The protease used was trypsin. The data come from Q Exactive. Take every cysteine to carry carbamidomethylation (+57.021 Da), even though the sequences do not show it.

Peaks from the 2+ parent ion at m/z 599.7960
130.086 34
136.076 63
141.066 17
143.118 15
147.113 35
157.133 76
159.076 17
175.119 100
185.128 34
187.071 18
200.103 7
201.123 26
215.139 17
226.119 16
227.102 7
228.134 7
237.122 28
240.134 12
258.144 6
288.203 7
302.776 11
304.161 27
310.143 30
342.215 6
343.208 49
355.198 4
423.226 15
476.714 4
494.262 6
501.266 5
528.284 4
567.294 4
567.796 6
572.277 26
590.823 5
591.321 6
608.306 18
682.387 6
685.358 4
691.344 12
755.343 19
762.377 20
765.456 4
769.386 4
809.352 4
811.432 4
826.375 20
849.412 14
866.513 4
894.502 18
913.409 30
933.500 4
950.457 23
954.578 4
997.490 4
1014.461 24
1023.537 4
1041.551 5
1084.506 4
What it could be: {"ALTSAM[+15.9949]NAIM[+31.9898]K": "90%"}
Molecular formula: C48H87N13O18S2; Calculated mass: 1197.5733 Da; Matched intensity: 42%; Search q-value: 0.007; Residues the ladder does not order: A1-L2
Ion assignments: 157.133 is a2; 147.113 is y1; 130.086 is y1-NH3; 185.128 is b2; 310.143 is y2; 913.409 is y8; 1014.461 is y9; 950.457 is y9-CH4SO; 762.377 is y7-CH4SO; 826.375 is y7; 755.343 is y6; 608.306 is y5; 423.226 is y3; 849.412 is y8-CH4SO; 691.344 is y6-CH4SO; 494.262 is y4; 567.796 is prec-CH4SO(2+); 809.352 is y7-NH3; 355.198 is b4-H2O